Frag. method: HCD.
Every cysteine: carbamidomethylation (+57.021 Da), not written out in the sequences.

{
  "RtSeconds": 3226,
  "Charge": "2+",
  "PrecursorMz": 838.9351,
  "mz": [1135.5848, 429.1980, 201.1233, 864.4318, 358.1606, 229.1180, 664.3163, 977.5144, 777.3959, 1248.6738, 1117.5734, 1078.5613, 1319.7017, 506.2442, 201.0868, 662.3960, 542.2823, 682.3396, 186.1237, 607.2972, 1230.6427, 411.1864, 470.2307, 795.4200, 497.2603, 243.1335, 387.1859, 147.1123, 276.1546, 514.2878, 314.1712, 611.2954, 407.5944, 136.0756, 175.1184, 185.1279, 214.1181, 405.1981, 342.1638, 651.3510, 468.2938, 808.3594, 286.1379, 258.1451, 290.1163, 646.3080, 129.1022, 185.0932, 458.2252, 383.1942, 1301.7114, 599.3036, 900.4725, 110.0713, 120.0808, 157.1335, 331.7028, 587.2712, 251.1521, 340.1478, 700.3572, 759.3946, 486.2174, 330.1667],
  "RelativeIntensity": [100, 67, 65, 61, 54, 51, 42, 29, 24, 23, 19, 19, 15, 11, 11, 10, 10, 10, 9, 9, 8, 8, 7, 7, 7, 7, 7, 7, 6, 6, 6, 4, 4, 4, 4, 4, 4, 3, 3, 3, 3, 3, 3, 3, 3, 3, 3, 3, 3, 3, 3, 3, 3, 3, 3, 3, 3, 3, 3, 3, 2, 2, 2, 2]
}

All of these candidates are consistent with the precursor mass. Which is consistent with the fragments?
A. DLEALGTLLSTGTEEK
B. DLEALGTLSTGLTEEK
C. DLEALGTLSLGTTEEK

C
Compare the matched b and y ions: 17 for A, 18 for B and 20 for C.

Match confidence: 99%
Explained peaks:
m/z 147.1123: y1
m/z 276.1546: y2
m/z 405.1981: y3
m/z 506.2442: y4
m/z 607.2972: y5
m/z 664.3163: y6
m/z 777.3959: y7
m/z 864.4318: y8
m/z 977.5144: y9
m/z 1078.5613: y10
m/z 1135.5848: y11
m/z 1248.6738: y12
m/z 1319.7017: y13
m/z 229.1180: b2
m/z 358.1606: b3
m/z 429.1980: b4
m/z 542.2823: b5
m/z 599.3036: b6
m/z 700.3572: b7
m/z 900.4725: b9
m/z 129.1022: y1-H2O
m/z 258.1451: y2-H2O
m/z 387.1859: y3-H2O
m/z 646.3080: y6-H2O
m/z 759.3946: y7-H2O
m/z 1117.5734: y11-H2O
m/z 651.3510: y13-H2O 2+
m/z 340.1478: b3-H2O
m/z 411.1864: b4-H2O
m/z 682.3396: b7-H2O
m/z 795.4200: b8-H2O
m/z 201.1233: a2
m/z 330.1667: a3
m/z 514.2878: a5
m/z 157.1335: int(AL-CO)
m/z 185.1279: int(AL)
m/z 201.0868: int(EA)
m/z 243.1335: int(LE)
m/z 314.1712: int(LEA)